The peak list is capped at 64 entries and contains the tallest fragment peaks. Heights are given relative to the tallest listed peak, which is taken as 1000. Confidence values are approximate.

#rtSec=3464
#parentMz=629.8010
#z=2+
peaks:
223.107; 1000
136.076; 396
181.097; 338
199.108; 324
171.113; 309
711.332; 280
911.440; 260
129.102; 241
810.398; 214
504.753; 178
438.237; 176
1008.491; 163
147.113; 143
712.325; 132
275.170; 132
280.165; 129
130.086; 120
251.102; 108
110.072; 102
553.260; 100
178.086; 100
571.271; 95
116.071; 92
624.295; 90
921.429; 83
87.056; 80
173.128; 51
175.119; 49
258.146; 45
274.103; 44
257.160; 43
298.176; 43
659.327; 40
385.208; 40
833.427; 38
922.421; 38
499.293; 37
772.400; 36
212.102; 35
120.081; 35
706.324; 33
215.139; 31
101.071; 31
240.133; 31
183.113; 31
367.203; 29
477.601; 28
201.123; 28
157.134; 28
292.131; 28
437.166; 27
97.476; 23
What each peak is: a2 = 223.107, Y immonium = 136.076, internal-PT-H2O = 181.097, internal-PT = 199.108, internal-PT-CO = 171.113, y6 = 711.332, y8 = 911.440, y1-H2O = 129.102, y7 = 810.398, y9 2+ = 504.753, y3 = 438.237, y9 = 1008.491, y1 = 147.113, y2 = 275.170, internal-PTV-H2O = 280.165, y1-NH3 = 130.086, b2 = 251.102, y4 = 553.260, internal-PTVSAD = 571.271, y5 = 624.295, internal-TV-CO = 173.128, y2-NH3 = 258.146, internal-SAD = 274.103, y2-H2O = 257.160, internal-PTV = 298.176, internal-PTVS = 385.208, Q immonium = 101.071, internal-TV-H2O = 183.113, internal-TV = 201.123, internal-YQ = 292.131, internal-SADY = 437.166
Assignment: SYPTVSADYQK, probability 0.99
Modified residues: none
Theoretical neutral mass: 1257.5877 Da
Explained intensity: 83%
Bond coverage: 9 of 10
Observed mass: 1257.587 Da
Order not fixed by the main ion series: S1-Y2

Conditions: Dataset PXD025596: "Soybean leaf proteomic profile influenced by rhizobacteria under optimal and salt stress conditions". Material from Glycine max was analysed. Sample conditions: material: leaf; setting: growth chamber, vermiculite; time: 28 days after planting. enzyme=trypsin. Instrument of acquisition: Q Exactive HF.